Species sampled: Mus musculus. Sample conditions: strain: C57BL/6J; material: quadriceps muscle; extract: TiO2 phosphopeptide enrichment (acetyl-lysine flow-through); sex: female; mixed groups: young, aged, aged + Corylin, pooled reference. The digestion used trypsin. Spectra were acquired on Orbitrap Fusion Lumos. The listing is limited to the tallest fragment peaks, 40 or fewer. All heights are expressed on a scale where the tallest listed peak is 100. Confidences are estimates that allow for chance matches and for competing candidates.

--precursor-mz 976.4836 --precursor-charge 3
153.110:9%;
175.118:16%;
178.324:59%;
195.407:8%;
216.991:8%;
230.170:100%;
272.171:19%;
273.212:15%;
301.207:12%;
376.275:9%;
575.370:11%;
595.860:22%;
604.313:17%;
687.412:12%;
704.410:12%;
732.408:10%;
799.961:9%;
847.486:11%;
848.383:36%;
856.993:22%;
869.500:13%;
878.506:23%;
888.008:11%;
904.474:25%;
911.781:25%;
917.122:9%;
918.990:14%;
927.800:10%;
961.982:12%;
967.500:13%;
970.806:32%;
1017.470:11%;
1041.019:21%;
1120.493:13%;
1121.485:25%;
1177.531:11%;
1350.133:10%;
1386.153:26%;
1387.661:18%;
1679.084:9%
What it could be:
* (tmt)-ASSEEDGTNGASEASDEK(tmt)EAAGK(tmt): 0.90
Calculated mass: 2926.4248 Da
Intensity explained: 42%
Protein match: Very-long-chain (3R)-3-hydroxyacyl-CoA dehydratase 1 (Hacd1, Q9QY80)
Precursor neutral mass: 2926.429 Da
Order not fixed by the main ion series: S2-E4, E5-D6, G7-N9, G10-E13, A14-D16, E17-K18, A20-G22
Ion assignments:
whole tag 230.170
a1 273.212
b1 301.207
y1 376.275
y4 575.370
y7++ 595.860
b4 604.313
y5 704.410
y10++ 732.408
b6 848.383
y14++ 904.474
parent-NH3+++ 970.806
b9 1120.493